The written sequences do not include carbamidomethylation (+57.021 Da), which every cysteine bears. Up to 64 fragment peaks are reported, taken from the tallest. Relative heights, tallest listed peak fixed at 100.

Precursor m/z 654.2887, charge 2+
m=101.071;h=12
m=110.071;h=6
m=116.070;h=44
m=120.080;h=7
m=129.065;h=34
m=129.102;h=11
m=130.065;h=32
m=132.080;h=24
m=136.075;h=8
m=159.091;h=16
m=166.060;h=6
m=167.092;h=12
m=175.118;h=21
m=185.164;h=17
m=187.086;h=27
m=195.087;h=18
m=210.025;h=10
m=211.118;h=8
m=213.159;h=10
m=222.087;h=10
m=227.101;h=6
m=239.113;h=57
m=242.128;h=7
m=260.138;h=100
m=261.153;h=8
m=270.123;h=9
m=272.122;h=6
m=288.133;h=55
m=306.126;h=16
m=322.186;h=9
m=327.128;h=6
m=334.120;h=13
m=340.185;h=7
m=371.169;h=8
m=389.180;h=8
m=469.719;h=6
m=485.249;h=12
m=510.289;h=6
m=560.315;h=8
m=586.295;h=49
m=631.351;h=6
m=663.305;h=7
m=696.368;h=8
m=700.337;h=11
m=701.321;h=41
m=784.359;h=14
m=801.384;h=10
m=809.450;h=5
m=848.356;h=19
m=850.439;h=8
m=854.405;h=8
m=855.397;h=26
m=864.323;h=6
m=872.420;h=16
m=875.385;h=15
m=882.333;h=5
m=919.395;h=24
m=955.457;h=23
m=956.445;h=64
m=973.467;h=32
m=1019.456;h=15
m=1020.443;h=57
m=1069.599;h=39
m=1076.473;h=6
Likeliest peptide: TWTAM[+15.9949]N[+0.9840]TYFR
Assignment confidence: 99%
PTMs: oxidation on M5 and deamidation on N6
Error: -1.8 ppm
Matched intensity: 46%
Bonds covered: 8 of 9
Residues whose order the peaks leave open: T1-W2
Marked peaks: immonium F at 120.080; immonium Y at 136.075; immonium W at 159.091; y1 at 175.118; a2 at 260.138; b2-H2O at 270.123; b2 at 288.133; y2 at 322.186; b3-H2O at 371.169; b3 at 389.180; y3 at 485.249; y4 at 586.295; y5 at 701.321; y6-CH4SO at 784.359; y6 at 848.356; y7-CH4SO at 855.397; y7 at 919.395; y8-CH4SO at 956.445; y8 at 1020.443

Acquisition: Biological source: Actinia fragacea. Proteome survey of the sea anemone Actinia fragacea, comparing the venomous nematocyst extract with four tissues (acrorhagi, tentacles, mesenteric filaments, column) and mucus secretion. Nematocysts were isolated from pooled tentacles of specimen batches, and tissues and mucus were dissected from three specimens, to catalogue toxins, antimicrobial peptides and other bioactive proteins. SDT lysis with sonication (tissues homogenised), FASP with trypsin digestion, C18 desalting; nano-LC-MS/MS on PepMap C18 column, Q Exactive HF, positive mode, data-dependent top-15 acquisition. Digestion was done with trypsin. Recorded on Q Exactive HF.